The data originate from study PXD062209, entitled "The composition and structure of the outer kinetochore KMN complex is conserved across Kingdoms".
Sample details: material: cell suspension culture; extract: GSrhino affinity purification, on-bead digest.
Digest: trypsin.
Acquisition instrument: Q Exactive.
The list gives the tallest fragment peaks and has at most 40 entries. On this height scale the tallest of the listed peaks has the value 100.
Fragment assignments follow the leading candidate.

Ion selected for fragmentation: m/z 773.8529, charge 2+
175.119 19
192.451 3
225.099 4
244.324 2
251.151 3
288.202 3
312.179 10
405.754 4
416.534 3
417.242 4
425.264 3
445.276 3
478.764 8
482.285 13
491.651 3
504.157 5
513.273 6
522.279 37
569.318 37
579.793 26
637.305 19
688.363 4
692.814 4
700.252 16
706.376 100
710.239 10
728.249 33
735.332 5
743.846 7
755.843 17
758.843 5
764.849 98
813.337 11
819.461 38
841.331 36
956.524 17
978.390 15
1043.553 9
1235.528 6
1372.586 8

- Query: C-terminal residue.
  Arginine (R)

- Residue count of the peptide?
  Its length is 14 residues.

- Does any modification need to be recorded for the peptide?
  Modifications to report: none.

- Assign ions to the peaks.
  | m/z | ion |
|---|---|
| 175.119 | y1 |
| 225.099 | internal SH |
| 251.151 | internal HI |
| 312.179 | y2 |
| 425.264 | y3 |
| 478.764 | y8++ |
| 482.285 | y4 |
| 504.157 | b5 |
| 513.273 | y9-H2O++ |
| 522.279 | y9++ |
| 569.318 | y5 |
| 579.793 | y10++ |
| 637.305 | y11++ |
| 688.363 | y6-H2O |
| 700.252 | a7 |
| 706.376 | y6 |
| 710.239 | b7-H2O |
| 728.249 | b7 |
| 764.849 | parent-H2O++ |
| 813.337 | a8 |
| 819.461 | y7 |
| 841.331 | b8 |
| 956.524 | y8 |
| 978.390 | b9 |
| 1043.553 | y9 |
| 1235.528 | b12 |
| 1372.586 | b13 |

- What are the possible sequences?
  {"SGEDDSHIHSGIHR": 0.99}

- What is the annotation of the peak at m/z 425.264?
  The ion observed at m/z 425.264 is y3. It represents the last 3 residues (IHR), charge 1+.

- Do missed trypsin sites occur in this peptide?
  None present.

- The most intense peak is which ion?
  You are looking at y6 at m/z 706.376, which corresponds to the last 6 residues (HSGIHR), charge 1+.

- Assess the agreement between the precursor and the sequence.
  Taking 773.8533 as the calculated m/z, the error equals -0.5 ppm.